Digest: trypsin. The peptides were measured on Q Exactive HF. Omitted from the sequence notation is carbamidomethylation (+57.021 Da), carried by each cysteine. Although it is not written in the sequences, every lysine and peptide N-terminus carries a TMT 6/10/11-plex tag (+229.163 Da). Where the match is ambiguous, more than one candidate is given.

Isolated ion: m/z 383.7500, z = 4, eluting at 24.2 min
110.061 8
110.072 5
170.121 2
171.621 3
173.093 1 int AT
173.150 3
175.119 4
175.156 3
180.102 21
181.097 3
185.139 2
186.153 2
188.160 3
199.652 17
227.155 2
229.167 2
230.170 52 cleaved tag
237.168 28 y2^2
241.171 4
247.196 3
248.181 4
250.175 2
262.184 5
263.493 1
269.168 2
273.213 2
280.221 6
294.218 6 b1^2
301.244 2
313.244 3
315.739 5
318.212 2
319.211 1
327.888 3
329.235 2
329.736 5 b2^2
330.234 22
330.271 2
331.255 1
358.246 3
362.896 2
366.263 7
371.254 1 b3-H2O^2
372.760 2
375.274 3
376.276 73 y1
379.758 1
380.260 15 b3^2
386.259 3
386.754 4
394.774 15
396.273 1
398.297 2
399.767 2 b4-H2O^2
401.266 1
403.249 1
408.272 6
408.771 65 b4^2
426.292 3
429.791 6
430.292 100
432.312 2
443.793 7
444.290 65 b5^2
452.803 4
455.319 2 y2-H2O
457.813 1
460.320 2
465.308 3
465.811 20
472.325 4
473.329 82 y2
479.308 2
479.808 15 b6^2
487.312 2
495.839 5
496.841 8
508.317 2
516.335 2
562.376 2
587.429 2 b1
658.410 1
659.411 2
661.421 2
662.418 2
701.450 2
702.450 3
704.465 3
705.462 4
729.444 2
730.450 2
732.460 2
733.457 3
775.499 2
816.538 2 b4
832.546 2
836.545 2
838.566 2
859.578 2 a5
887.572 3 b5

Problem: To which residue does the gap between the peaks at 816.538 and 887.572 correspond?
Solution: Measured gap 71.034 versus residue mass 71.037: a match to alanine (A).

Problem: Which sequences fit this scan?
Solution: KATGAATPK (99%)